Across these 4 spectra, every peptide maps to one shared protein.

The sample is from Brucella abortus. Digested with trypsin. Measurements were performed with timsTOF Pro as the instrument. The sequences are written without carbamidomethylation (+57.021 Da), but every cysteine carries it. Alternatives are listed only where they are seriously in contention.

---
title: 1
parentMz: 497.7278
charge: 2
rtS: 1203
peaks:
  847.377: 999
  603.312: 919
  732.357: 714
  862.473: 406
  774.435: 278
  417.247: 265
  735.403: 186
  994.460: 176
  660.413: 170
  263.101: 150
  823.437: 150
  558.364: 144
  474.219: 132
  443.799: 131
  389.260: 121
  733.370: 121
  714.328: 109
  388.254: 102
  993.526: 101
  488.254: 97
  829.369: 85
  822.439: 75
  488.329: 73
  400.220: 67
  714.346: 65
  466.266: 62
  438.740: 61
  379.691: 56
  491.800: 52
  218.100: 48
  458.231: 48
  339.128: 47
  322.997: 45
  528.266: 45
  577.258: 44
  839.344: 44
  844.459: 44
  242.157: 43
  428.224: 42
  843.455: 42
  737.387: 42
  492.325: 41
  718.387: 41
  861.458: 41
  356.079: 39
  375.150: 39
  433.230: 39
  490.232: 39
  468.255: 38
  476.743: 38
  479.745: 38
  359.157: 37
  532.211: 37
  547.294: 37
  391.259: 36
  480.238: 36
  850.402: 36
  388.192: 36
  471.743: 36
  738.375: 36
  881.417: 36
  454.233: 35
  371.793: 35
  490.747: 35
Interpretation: FDEGELER
ID confidence: 99%
Assigned peaks:
b2: 263.101
y3-NH3: 400.220
y3: 417.247
y5: 603.312
y6-H2O: 714.346
y6: 732.357
y7-H2O: 829.369
y7: 847.377

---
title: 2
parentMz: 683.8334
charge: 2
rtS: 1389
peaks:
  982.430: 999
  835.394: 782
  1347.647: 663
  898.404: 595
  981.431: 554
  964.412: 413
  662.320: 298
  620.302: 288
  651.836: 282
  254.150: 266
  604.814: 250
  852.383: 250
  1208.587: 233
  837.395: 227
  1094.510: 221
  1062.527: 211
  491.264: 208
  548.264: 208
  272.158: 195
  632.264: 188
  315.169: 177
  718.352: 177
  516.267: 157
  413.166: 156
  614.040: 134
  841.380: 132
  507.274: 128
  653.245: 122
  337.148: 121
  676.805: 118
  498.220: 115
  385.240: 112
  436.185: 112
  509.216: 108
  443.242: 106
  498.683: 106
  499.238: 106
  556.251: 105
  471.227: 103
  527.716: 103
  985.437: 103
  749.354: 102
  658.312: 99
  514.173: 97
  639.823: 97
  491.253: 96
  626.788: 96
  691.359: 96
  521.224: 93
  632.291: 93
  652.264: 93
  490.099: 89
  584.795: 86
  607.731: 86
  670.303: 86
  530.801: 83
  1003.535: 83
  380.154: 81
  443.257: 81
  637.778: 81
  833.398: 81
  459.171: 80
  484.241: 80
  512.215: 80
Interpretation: ASLLM[Oxidation]SQESAASR
ID confidence: 99%
Assigned peaks:
b3-H2O: 254.150
b3: 272.158
b4: 385.240
y5: 491.253
y10 2+: 548.264
y6: 620.302
precursor-CH4SO 2+: 651.836
y8: 835.394
y9-H2O: 964.412
y9: 982.430
y11: 1208.587

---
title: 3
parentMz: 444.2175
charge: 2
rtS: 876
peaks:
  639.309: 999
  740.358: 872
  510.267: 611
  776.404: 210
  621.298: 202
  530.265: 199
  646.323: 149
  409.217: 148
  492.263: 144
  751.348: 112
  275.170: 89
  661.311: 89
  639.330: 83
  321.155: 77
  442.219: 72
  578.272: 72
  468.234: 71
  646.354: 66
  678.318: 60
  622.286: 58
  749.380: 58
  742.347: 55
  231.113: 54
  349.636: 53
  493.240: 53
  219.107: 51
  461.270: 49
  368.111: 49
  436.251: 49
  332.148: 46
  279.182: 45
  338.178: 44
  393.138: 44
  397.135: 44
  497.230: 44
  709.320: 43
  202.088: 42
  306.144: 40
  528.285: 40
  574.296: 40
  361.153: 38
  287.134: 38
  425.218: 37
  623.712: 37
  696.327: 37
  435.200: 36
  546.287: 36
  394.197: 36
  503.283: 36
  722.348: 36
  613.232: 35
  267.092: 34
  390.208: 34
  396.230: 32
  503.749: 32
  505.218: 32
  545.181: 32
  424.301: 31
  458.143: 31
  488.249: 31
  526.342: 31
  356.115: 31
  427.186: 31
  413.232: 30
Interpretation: FTETAYR
ID confidence: 99%
Assigned peaks:
b2-H2O: 231.113
y2-NH3: 321.155
int TET: 332.148
y3: 409.217
y4-NH3: 493.240
y4: 510.267
y5-H2O: 621.298
y5-NH3: 622.286
y5: 639.309
y6-H2O: 722.348
y6: 740.358

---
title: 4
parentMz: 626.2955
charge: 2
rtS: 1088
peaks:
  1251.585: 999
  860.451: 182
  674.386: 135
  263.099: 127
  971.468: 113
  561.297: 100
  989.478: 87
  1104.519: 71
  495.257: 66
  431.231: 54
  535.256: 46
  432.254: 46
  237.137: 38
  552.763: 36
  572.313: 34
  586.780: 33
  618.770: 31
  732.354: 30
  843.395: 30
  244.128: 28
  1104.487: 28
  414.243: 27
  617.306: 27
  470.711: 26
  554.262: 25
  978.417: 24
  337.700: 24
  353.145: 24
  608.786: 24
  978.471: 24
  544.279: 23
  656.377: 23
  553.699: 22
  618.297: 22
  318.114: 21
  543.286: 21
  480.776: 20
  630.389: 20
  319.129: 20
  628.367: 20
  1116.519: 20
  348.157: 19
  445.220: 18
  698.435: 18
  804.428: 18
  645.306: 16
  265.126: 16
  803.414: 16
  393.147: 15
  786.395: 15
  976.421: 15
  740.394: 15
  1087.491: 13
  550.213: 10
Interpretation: FDEGELEREK
ID confidence: 99%
Assigned peaks:
b2: 263.099
y5 2+: 337.700
y3-H2O: 414.243
y3: 432.254
y8 2+: 495.257
y4-H2O: 543.286
y4-NH3: 544.279
y9 2+: 552.763
y4: 561.297
y5-H2O: 656.377
y5: 674.386
y6-NH3: 786.395
y6: 803.414
y7: 860.451
y8-H2O: 971.468
b8: 976.421
y8: 989.478
y9-NH3: 1087.491
y9: 1104.519
precursor: 1251.585

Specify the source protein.
Processing protease (BruAb1_0505, Q57EN8).

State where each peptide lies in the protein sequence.
FDEGELER (112-119), FDEGELEREK (112-121), FTETAYR (143-149), ASLLMSQESAASR (341-353).

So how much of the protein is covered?
Sequence coverage is 7% (30 of 430 residues).